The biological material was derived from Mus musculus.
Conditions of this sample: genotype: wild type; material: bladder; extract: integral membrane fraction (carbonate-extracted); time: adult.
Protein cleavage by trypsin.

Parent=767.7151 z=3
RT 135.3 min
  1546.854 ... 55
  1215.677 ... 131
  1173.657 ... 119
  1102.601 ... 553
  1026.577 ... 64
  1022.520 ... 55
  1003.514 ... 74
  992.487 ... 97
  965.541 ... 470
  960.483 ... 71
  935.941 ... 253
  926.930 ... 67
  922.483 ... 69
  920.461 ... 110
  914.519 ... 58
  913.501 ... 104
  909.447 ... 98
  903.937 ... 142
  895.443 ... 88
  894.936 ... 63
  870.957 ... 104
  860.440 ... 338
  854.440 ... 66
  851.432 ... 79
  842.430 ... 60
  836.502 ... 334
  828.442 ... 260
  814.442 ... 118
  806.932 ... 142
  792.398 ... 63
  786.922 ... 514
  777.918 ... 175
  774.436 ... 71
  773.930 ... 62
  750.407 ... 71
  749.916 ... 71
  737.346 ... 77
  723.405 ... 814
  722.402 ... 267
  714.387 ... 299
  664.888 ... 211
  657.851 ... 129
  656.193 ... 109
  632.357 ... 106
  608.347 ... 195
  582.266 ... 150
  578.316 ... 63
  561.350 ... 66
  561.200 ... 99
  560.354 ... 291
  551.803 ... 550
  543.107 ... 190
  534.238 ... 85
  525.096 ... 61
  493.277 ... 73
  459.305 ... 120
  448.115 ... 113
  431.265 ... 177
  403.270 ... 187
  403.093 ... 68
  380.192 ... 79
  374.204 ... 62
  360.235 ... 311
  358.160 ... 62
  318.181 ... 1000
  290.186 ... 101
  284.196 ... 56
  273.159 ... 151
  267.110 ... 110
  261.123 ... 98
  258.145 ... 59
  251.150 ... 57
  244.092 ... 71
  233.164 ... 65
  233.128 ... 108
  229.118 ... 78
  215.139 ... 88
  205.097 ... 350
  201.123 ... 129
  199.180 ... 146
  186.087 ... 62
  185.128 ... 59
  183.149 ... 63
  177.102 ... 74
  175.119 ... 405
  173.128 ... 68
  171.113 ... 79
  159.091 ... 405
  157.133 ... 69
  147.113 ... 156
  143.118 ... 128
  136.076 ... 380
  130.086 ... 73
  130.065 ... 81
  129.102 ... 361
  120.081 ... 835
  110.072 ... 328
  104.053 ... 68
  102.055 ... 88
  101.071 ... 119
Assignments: y1 175.119, y3 360.235, y4 459.305, y5 560.354, y7 836.502, y8 965.541, y9 1102.601, y9²⁺ 551.803, y10 1215.677, y10²⁺ 608.347, y11²⁺ 664.888, y12²⁺ 722.402, y13²⁺ 786.922, y14²⁺ 860.440, y15²⁺ 935.941, y16²⁺ 992.487, b2 205.097, b3 318.181, b4 431.265, y13-H2O²⁺ 777.918, y14-CH4SO²⁺ 828.442, y14-H2O²⁺ 851.432, y15-CH4SO²⁺ 903.937, y15-H2O²⁺ 926.930, y16-CH4SO²⁺ 960.483, a2 177.102, a3 290.186, a4 403.270, internal GI-CO 143.118, internal GI 171.113, internal TV-CO 173.128, internal TV 201.123, internal DL 229.118, internal IH 251.150, internal TVG 258.145, internal HE 267.110, internal GII 284.196, internal EDL 358.160, internal IHE 380.192, internal LIHE 493.277, internal C[+47.9847]M[+15.9949]ED 543.107, imm E 102.055, imm M 104.053, imm H 110.072, imm F 120.081, imm Y 136.076
Candidates:
1. FGIIC[+47.9847]M[+15.9949]EDLIHEIYTVGKR	90%
Calculated mass: 2300.1181 Da; Error: +2.3 ppm; Bonds covered: 15 of 18